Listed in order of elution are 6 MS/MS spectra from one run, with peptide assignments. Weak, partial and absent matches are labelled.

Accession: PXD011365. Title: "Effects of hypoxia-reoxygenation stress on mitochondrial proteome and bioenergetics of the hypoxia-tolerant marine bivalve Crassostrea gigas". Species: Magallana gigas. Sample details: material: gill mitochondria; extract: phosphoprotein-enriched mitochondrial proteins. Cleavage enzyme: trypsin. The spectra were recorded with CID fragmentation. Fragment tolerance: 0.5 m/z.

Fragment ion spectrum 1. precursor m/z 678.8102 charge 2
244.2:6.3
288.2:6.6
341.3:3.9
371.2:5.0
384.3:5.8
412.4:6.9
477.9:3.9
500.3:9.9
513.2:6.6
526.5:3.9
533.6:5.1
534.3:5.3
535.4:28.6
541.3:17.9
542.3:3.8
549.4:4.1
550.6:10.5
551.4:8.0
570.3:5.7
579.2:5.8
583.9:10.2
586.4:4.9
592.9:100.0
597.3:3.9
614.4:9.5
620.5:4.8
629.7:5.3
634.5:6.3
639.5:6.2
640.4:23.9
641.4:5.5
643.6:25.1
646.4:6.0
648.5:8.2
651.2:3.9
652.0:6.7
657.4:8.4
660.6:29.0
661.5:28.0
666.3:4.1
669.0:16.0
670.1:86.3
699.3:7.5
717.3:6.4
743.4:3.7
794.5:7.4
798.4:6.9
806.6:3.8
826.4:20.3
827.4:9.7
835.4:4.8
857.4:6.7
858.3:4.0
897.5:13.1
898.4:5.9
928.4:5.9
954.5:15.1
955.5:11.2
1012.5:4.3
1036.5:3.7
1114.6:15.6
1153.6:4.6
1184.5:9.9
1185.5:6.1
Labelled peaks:
ion	m/z
y(3) +HGK	341.3
y(5) +EA	541.3
y(6) +V	640.4
y(7) +W	826.4
y(8) +A	897.5
y(9) +D	1012.5
y(10)²⁺ +G	535.4
y(11) +N(deam)	1184.5
y(11)²⁺	592.9
y(12)²⁺ +T	643.6
b(3) +ATN(deam)	288.2
b(7)	717.3
b(11)	1153.6
y(11)-H2O²⁺	583.9
b(6)-H2O	513.2
b(7)-H2O	699.3
b(8)-H2O	798.4
b(9)-NH3	928.4
p-H2O²⁺	670.1
y(5) isotope	542.3
y(6) isotope	641.4
y(7) isotope	827.4
y(8) isotope	898.4
y(11) isotope	1185.5
Rank 1: ATN(deam)GDAWVEAHGK
ID confidence: 0.99
Mass error: -3.5 ppm

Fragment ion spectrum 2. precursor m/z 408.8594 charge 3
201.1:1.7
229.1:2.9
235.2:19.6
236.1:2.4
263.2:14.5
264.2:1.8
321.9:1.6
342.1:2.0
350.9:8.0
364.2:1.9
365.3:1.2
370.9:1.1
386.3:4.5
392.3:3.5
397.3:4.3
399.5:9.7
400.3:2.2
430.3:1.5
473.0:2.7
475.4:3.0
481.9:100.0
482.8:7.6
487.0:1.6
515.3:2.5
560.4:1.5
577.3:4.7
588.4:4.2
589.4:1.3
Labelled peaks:
ion	m/z
y(3) +PNR	386.3
y(4) +E	515.3
y(6)²⁺ +GK	350.9
y(8)²⁺ +FN(deam)	481.9
b(2) +DF	263.2
y(7)-H2O²⁺	399.5
b(3)-H2O	392.3
a(2)	235.2
Rank 1: DFFN(deam)GKEPNR
ID confidence: 0.95
Mass error: -0.6 ppm

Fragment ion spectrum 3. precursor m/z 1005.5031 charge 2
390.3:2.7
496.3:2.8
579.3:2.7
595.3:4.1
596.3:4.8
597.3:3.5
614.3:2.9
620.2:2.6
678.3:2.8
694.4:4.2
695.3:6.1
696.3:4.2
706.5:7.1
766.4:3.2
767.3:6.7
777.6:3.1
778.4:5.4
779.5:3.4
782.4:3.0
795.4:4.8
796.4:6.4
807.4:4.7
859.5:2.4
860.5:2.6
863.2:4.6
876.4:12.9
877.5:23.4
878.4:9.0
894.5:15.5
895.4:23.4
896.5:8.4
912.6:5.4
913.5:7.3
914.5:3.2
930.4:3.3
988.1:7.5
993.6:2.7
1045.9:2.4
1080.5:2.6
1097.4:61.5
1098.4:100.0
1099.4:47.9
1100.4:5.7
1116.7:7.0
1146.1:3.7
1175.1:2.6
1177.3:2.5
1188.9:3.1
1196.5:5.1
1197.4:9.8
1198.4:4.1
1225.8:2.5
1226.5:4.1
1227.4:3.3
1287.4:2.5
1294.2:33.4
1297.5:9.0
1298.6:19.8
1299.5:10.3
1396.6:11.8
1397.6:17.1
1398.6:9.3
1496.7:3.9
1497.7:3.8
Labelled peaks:
ion	m/z
y(5)	620.2
y(6) +F	767.3
y(7) +Y	930.4
y(9) +PA	1098.4
y(10) +V	1197.4
y(11) +T	1298.6
y(12) +V	1397.6
y(13) +V	1496.7
b(9)	912.6
b(5)-H2O	496.3
b(6)-H2O	595.3
b(6)-NH3	596.3
b(7)-H2O	694.4
b(7)-NH3	695.3
b(8)-H2O	795.4
b(8)-NH3	796.4
b(9)-H2O	894.5
b(9)-NH3	895.4
b(12)-NH3	1226.5
b(9)-NH3 isotope	896.5
y(9) isotope	1099.4
y(10) isotope	1198.4
b(12)-NH3 isotope	1227.4
y(11) isotope	1299.5
y(12) isotope	1398.6
y(13) isotope	1497.7
Rank 1: TINNAVVTVPAYFN(deam)DSQR
ID confidence: 0.85
Not ruled out: TINNAVVTVPAYFNDSQ(deam)R (confidence 0.10)
The fragments leave the site open.
Mass error: +3.1 ppm

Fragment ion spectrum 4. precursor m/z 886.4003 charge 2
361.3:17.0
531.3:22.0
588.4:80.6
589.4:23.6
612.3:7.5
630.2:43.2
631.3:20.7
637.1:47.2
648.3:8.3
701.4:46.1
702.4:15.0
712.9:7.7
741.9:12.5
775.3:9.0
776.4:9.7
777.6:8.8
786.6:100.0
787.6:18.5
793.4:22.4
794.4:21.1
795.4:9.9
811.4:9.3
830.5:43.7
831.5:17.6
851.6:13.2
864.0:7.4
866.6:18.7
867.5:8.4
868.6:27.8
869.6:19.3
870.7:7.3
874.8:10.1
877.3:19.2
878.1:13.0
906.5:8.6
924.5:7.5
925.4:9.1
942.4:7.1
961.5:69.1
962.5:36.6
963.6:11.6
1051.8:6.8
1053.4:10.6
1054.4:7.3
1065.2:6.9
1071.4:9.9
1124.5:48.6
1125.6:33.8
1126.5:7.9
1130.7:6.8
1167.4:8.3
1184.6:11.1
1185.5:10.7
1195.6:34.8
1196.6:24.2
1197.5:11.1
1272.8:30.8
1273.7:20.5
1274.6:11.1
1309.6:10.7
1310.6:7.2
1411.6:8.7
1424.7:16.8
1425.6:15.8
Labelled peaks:
ion	m/z
y(3) +GER	361.3
y(5) +GL	531.3
y(6) +G	588.4
y(7) +L	701.4
y(8) +E	830.5
y(9) +M	961.5
y(10) +Y	1124.5
y(11) +A	1195.6
y(12) +N	1309.6
y(13) +N(deam)	1424.7
y(13)²⁺	712.9
y(14)²⁺ +F	786.6
b(6)	648.3
b(7) +Y	811.4
b(8) +M	942.4
b(9) +E	1071.4
b(10) +L	1184.6
b(13) +GGL	1411.6
b(6)-H2O	630.2
b(7)-H2O	793.4
b(8)-H2O	924.5
b(8)-NH3	925.4
b(9)-H2O	1053.4
b(10)-NH3	1167.4
p-H2O²⁺	877.3
y(6) isotope	589.4
y(7) isotope	702.4
y(8) isotope	831.5
y(9) isotope	962.5
y(10) isotope	1125.6
y(11) isotope	1196.6
y(12) isotope	1310.6
y(13) isotope	1425.6
Rank 1: EAFN(deam)NAYMELGGLGER
ID confidence: 0.70
Not ruled out: EAFNN(deam)AYMELGGLGER (confidence 0.25)
The fragments leave the site open.

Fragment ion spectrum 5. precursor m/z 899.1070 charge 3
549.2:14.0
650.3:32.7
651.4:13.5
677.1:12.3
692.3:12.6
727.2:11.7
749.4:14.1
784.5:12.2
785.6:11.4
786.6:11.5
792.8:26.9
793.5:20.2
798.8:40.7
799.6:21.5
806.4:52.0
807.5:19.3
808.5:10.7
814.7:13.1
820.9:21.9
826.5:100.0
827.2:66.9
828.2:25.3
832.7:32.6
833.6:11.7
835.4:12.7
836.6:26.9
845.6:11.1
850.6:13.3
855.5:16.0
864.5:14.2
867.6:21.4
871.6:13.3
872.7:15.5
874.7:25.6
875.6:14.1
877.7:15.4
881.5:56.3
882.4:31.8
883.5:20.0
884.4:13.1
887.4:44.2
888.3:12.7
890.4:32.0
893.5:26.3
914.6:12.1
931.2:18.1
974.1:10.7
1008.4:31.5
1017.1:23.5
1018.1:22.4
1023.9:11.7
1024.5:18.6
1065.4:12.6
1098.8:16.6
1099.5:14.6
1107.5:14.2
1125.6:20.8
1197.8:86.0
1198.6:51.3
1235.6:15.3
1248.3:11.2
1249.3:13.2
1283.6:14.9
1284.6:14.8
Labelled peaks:
ion	m/z
y(4)	549.2
y(5) +T	650.3
y(6) +V	749.4
y(7) +G	806.4
y(8) +S	893.5
y(9) +M	1024.5
y(10) +T	1125.6
y(12) +SA	1283.6
y(16)²⁺	874.7
y(17)²⁺ +L	931.2
y(19)²⁺ +GD	1017.1
y(20)²⁺ +Y	1098.8
y(22)²⁺ +PT	1197.8
y(22)³⁺	798.8
y(23)²⁺ +T	1248.3
y(23)³⁺	832.7
b(8)	835.4
b(16)²⁺	836.6
b(19)²⁺ +MSG	974.1
y(10)-H2O	1107.5
y(5) isotope	651.4
y(7) isotope	807.5
y(12) isotope	1284.6
Rank 1: LSTPTYGDLN(deam)HLVSATMSGVTTC(cam)LR
ID confidence: 0.85
Not ruled out: something unlisted (confidence 0.15)
Mass error: -0.0 ppm

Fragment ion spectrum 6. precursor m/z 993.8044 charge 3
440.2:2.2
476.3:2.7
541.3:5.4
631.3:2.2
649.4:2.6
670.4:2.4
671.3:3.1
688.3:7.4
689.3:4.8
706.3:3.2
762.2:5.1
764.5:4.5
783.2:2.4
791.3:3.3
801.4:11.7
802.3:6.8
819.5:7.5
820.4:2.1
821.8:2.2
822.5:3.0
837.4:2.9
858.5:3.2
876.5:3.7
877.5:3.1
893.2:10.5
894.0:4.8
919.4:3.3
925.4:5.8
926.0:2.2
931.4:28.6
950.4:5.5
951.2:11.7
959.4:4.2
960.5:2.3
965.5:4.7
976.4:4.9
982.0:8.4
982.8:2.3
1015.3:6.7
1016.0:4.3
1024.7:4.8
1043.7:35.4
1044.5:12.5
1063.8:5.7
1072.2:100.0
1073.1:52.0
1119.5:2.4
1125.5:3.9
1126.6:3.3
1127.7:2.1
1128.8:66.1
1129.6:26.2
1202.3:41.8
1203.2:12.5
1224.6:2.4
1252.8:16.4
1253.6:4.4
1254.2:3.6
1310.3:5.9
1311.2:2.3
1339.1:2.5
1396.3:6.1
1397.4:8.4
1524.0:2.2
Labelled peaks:
ion	m/z
y(6)	764.5
y(8) +FL	1024.7
y(9) +T	1125.5
y(10) +V	1224.6
y(13)²⁺ +NAL	762.2
y(15)²⁺ +FD	893.2
y(17)²⁺ +ED	1015.3
y(18)²⁺ +G	1043.7
y(19)²⁺ +G	1072.2
y(20)²⁺ +L	1128.8
y(21)²⁺ +F	1202.3
y(22)²⁺ +T	1252.8
y(23)²⁺ +D	1310.3
y(25)²⁺ +N(deam)G	1396.3
y(25)³⁺	931.4
b(8)	837.4
b(7)-H2O	706.3
y(9) isotope	1126.6
Rank 1: STN(deam)GDTFLGGEDFDNALVTFLANEFKR
ID confidence: 0.85
Not ruled out: something unlisted (confidence 0.15)
Mass error: -0.7 ppm